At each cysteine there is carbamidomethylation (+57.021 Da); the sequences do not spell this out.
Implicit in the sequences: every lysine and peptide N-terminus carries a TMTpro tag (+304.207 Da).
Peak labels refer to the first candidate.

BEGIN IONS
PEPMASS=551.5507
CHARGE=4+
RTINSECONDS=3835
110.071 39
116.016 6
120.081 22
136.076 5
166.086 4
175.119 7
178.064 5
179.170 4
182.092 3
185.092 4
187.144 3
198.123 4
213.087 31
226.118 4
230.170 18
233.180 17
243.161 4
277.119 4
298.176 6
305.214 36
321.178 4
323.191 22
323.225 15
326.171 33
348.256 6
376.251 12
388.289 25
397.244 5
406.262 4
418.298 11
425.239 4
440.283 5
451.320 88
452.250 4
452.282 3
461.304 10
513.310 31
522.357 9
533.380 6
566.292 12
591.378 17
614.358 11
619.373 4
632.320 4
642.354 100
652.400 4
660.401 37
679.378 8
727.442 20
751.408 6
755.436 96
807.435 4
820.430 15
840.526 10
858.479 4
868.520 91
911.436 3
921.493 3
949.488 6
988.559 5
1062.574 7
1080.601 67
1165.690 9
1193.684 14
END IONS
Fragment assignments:
451.320: y1
522.357: y2
591.378: y3
751.408: y4
911.436: y5
376.251: b1
513.310: b2
642.354: b3
755.436: b4
868.520: b5
1080.601: b7
1193.684: b8
348.256: a1
614.358: a3
727.442: a4
840.526: a5
1165.690: a8
185.092: internal-PD-CO
213.087: internal-PD
326.171: internal-LPD
425.239: internal-PDLV
110.071: Imm-H
305.214: tag ion
Candidate peptides: {"AHEILPDLVCCS[-18.0106]AK": "90%"}
PTMs: dehydration on S12 | Chemical formula: C84[13C]14H161N21[15N]4O27S2 | Intensity explained: 68% | Bonds covered: 12 of 13 | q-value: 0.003 | Protein match: T-complex protein 1 subunit theta (Cct8, D4ACB8) | Residues: 139-152 | Protein's organism: Rattus norvegicus

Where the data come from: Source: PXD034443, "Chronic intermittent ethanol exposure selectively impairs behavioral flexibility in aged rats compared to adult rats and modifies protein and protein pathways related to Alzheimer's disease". The biological material was derived from Rattus norvegicus. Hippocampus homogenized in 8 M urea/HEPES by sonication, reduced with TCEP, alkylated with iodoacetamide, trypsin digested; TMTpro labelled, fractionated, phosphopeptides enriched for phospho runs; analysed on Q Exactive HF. The digesting enzyme was trypsin. What were the spectra measured on? Q Exactive HF.